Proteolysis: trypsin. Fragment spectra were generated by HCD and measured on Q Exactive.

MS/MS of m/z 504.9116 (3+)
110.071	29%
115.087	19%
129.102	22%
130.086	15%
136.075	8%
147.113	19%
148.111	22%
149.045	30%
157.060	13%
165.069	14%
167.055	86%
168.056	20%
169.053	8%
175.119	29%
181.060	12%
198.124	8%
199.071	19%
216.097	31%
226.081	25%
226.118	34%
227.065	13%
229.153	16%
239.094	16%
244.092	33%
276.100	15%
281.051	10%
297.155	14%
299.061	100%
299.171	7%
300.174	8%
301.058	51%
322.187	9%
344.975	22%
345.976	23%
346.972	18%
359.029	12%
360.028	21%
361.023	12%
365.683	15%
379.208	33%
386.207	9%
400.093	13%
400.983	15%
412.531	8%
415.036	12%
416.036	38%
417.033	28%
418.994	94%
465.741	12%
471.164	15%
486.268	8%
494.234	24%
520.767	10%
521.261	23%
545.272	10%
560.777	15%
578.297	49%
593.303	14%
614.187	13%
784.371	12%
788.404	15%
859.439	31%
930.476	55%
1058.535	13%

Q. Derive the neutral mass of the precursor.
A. 1511.713 Da. Working: subtract the proton mass 1.00728 from the m/z, then multiply by 3.

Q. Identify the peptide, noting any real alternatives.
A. {"NENPQAASRPWDK": 0.99}

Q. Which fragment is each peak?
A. {"129.102": "y1-H2O", "130.086": "y1-NH3", "147.113": "y1", "216.097": "a2", "226.081": "b2-H2O", "227.065": "b2-NH3", "244.092": "b2", "297.155": "internal-PQA", "465.741": "y8²⁺", "520.767": "y9-H2O²⁺", "521.261": "y9-NH3²⁺", "545.272": "y4", "578.297": "y10²⁺", "788.404": "y6", "859.439": "y7", "930.476": "y8", "1058.535": "y9"}

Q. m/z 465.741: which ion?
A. The peak at m/z 465.741 is the ion y8²⁺, which here means the last 8 residues (AASRPWDK), charge 2+.

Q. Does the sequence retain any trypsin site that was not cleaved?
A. None present.